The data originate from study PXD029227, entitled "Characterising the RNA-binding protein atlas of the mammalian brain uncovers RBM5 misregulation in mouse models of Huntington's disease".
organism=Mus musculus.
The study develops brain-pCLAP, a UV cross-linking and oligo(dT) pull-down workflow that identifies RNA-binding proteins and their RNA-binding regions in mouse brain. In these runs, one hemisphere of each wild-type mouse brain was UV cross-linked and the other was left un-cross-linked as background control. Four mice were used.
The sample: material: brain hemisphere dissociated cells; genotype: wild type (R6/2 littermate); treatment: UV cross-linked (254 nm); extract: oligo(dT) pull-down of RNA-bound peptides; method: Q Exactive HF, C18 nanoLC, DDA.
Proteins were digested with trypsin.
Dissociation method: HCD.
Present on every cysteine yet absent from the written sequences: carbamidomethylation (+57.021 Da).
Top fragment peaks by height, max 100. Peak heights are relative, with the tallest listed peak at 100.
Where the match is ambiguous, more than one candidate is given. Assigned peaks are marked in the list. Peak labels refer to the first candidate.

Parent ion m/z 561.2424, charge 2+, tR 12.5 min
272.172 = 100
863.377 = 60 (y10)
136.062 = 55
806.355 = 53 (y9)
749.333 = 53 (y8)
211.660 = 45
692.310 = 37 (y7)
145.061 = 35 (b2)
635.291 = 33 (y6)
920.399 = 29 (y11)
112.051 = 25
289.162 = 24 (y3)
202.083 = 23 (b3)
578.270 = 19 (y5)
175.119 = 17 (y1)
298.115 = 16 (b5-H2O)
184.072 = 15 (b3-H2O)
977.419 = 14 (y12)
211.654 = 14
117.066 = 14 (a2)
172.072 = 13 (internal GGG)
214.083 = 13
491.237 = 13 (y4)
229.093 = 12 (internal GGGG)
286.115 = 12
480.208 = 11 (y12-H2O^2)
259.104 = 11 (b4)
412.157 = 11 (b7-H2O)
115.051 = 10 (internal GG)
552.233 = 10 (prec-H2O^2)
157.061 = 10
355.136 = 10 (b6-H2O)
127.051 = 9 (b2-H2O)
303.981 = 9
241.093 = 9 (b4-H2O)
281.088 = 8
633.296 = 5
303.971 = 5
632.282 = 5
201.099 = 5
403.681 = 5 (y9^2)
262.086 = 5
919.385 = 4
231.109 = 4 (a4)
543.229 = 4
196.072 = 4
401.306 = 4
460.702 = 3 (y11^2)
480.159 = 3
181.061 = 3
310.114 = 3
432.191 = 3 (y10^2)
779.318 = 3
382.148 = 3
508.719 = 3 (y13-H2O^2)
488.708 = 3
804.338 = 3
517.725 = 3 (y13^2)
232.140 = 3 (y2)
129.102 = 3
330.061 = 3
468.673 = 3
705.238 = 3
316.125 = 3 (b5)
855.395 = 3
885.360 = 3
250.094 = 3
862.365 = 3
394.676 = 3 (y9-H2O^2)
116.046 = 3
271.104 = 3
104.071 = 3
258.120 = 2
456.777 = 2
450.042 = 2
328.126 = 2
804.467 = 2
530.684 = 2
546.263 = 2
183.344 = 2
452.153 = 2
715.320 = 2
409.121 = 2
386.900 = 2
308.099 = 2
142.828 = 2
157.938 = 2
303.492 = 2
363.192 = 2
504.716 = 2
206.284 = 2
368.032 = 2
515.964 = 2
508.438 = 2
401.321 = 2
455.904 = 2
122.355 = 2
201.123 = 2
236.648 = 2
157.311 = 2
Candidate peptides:
- SGGGGGGGGSW[Oxidation]GGR [90%]
Calculated monoisotopic mass: 1120.4646 Da; Precursor mass error: +5.0 ppm; Explained intensity: 57%; Bonds covered: 13 of 13; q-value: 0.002; Protein: Heterogeneous nuclear ribonucleoprotein A0 (Hnrnpa0, Q9CX86); Protein positions: 273-286; Taxon: Mus musculus; Precursor neutral mass: 1120.470 Da